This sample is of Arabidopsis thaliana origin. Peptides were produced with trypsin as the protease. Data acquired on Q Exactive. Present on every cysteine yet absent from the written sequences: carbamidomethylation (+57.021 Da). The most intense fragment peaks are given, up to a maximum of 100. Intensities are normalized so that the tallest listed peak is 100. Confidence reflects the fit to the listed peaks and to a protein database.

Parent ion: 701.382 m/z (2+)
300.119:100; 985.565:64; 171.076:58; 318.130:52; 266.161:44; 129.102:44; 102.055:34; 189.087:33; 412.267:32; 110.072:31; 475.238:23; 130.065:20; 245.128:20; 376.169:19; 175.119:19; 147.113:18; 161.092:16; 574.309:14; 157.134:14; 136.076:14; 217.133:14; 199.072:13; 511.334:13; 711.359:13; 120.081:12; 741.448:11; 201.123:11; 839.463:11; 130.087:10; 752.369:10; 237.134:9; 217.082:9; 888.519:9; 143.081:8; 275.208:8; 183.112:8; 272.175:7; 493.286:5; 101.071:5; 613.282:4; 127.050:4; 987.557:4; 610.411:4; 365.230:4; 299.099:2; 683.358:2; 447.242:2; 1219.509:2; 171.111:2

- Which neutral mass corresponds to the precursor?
  (m/z − 1.00728) × 2 = 1400.749 Da.

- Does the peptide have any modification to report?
  Negative.

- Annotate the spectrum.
  147.113 y1, 275.208 y2, 412.267 y3, 511.334 y4, 741.448 y6, 888.519 y7, 985.565 y8, 493.286 y8^2, 189.087 b2, 318.130 b3, 129.102 y1-H2O, 130.087 y1-NH3, 171.076 b2-H2O, 300.119 b3-H2O, 161.092 a2, 199.072 internal SE-H2O, 217.082 internal SE, 217.133 internal PF-CO, 237.134 internal VH, 245.128 internal PF, 266.161 internal HK, 365.230 internal VHK, 376.169 internal PFM, 475.238 internal VPFM, 574.309 internal PFMVV, 102.055 imm. E, 110.072 imm. H, 120.081 imm. F

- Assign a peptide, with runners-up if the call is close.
  TSEVPFMVVHKK [confident, 99%]